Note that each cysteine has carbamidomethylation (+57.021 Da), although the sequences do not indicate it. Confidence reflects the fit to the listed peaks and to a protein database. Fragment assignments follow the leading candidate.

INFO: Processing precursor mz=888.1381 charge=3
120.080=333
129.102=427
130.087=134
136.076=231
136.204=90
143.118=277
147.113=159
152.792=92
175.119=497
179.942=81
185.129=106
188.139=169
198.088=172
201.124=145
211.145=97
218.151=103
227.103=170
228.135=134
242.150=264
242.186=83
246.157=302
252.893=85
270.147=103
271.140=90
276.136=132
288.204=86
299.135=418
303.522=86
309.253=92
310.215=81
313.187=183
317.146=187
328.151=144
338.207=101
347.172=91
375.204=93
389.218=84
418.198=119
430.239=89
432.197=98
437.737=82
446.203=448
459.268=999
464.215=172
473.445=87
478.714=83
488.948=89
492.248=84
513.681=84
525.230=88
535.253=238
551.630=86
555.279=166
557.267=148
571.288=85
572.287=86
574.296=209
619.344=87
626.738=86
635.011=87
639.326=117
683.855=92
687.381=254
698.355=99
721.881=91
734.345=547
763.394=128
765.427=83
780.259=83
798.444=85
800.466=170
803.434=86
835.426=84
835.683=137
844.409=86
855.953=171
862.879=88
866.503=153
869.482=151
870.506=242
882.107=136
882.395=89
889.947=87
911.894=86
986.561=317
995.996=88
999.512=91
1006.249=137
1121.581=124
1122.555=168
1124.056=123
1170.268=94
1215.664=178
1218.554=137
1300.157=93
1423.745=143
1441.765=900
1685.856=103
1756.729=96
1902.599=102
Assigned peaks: y1+ +R = 175.119 | y2+ +L = 288.204 | y4+ +NG = 459.268 | y5+ +D = 574.296 | y6+ +L = 687.381 | y7+ +L = 800.466 | y9+ +VS = 986.561 | y11+ +TQ = 1215.664 | y13+ +PE = 1441.765 | b3+ +(+43.01)-TAT = 317.146 | b4+ +F = 464.215 | b5+ +A = 535.253 | b7+ +QA = 734.345 | b10+ +LQF = 1122.555 | y5-NH3+ = 557.267 | y8-H2O+ = 869.482 | y13-H2O+ = 1423.745 | b2-H2O+ = 198.088 | b3-H2O+ = 299.135 | b4-H2O+ = 446.203 | internal AL = 185.129 | internal SL = 201.124 | internal PE = 227.103 | internal QV = 228.135 | internal LQ = 242.150 | internal AQA = 271.140 | internal QF = 276.136 | internal QAL = 313.187 | internal PET = 328.151 | internal FAQ = 347.172 | internal QFV = 375.204 | internal LQF = 389.218 | internal PETQV = 555.279 | immonium F = 120.080
Sequences that fit:
1. (+43.01)-TATFAQALQFVPETQVSLLDNGLR	99%
Elemental formula: C118H188N32O38
Calculated mass: 2661.3762 Da
Precursor error: +6.1 ppm
Share of listed intensity explained: 53%
Bonds covered: 14 of 23
Source protein: Cytochrome b-c1 complex subunit 1, mitochondrial (UQCRC1, P31930)
Protein positions: 35-58
Precursor neutral mass: 2661.392 Da
Stretches of unproven order: T1-T3, Q6-A7, L8-F10, P12-E13, T14-Q15, V16-S17, N21-G22

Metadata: The sample comes from Homo sapiens. Sample conditions: clinical group: histologically normal; time: adult; material: natural killer cells; extract: basic reversed-phase peptide fractionation; method: basic reversed-phase fractionation, LTQ Orbitrap Elite; fraction: 13. The method of fragmentation was HCD.